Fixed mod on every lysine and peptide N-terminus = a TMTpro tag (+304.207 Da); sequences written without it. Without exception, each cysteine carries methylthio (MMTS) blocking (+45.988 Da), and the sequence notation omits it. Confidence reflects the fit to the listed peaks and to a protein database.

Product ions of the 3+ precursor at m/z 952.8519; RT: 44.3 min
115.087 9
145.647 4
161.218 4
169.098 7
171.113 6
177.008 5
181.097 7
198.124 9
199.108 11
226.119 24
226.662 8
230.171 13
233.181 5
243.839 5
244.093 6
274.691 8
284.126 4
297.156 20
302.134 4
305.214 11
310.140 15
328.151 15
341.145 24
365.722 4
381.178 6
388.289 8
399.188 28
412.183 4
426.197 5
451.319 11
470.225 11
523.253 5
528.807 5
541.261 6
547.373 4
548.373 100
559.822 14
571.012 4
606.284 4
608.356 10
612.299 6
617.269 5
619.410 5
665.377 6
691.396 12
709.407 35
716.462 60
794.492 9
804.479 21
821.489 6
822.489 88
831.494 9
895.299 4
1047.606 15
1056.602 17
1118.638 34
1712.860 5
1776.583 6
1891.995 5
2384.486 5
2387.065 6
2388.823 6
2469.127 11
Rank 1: TTTTLPQAPTEAAAAAPQDPAPK (0.99)
Mods: only the fixed ones; Calculated mass: 2855.5526 Da; Precursor mass error: -6.5 ppm; Bonds covered: 11 of 22; Protein match: Y-box-binding protein 3 (YBX3, P16989); Position in protein: 11-33; Species: Homo sapiens; Measured neutral mass: 2855.534 Da; Specificity: one end was not made by the enzyme; Order taken from the database: T1-T3, P6-Q7, P9-A16, P17-Q18
Assigned peaks:
  169.098 internal-AP
  171.113 internal-PT-CO
  181.097 internal-PT-H2O
  198.124 internal-PQ-CO
  199.108 internal-PT
  226.119 internal-PQ
  244.093 internal-QD
  274.691 y2²⁺
  284.126 internal-DPA
  297.156 internal-PQA
  302.134 internal-TEA
  305.214 tag ion
  310.140 internal-PTE-H2O
  328.151 internal-PTE
  341.145 internal-PQD
  381.178 internal-DPAP
  399.188 internal-APTE
  412.183 internal-APQD
  451.319 y1
  470.225 internal-PTEAA
  528.807 y7²⁺
  541.261 internal-PTEAAA
  548.373 y2
  606.284 internal-PQDPAP
  608.356 b3
  619.410 y3
  691.396 b4-H2O
  709.407 b4
  716.462 y4
  794.492 a5
  804.479 b5-H2O
  822.489 b5
  831.494 y5
  1047.606 b7
  1056.602 y7
  1118.638 b8

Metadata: Source species: Homo sapiens. Sample conditions: strain: LNCaP; material: nuclear lysate. Digestion enzyme: trypsin. Acquisition: HCD on Orbitrap Exploris 480.